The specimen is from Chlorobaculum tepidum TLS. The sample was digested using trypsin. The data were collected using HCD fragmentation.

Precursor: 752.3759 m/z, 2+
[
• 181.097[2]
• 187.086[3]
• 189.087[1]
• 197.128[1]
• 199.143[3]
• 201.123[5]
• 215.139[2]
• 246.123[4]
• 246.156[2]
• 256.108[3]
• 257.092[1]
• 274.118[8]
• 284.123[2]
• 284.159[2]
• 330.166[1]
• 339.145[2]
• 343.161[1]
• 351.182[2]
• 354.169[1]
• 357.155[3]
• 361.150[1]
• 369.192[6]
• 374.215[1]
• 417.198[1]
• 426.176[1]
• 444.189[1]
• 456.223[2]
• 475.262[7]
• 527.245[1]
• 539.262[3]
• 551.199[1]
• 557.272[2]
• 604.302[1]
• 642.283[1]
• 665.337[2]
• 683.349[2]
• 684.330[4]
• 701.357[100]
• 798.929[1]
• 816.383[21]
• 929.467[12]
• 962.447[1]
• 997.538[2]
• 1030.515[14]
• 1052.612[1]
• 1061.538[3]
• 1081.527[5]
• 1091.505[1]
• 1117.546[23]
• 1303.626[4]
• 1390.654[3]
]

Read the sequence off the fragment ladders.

The precursor, m/z 752.3759 with charge state 2+, has neutral mass 1502.737 Da.

Here is the y series, read from the C-terminus and starting from water plus a proton (19.018):
y2 246.156: +227.138 = a mass that would fit A + R, or L/I + N, or Q + V
y3 374.215: +128.059 = Q
y4 475.262: +101.047 = T
y5 604.302: +129.040 = E
y6 701.357: +97.055 = P
y7 816.383: +115.026 = D
y8 929.467: +113.084 = L/I
y9 1030.515: +101.048 = T
y10 1117.546: +87.031 = S
y11 1303.626: +186.080 = W
y12 1390.654: +87.028 = S
What remains between the final y ion and the whole peptide (MH+)? 113.09 = L/I

The steps fix LSWSTLDPETQ[gap 227.138], where a mass stands for residues that they leave open. L stands for leucine or isoleucine, which have the same mass.

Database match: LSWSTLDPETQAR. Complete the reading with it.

227.138: AR, 227.138 by calculation
The whole peptide comes to 1502.737 Da, against 1502.737 measured.

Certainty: very strong
Assignments: 701.357 (y6); 1117.546 (y10); 816.383 (y7); 1030.515 (y9); 929.467 (y8); 274.118 (internal-SW); 475.262 (y4); 369.192 (b3-18); 201.123 (b2); 246.123 (internal-SW-28); 684.330 (y6-17); 1303.626 (y11); 256.108 (internal-SW-18); 1390.654 (y12); 683.349 (y6-18); 215.139 (internal-TL); 351.182 (y6(2+)); 456.223 (b4-18); 557.272 (b5-18); 246.156 (y2); 604.302 (y5); 189.087 (internal-ST); 361.150 (internal-SWS); 417.198 (internal-STLD); 197.128 (internal-TL-18); 527.245 (internal-PETQA); 374.215 (y3); 330.166 (internal-TLD)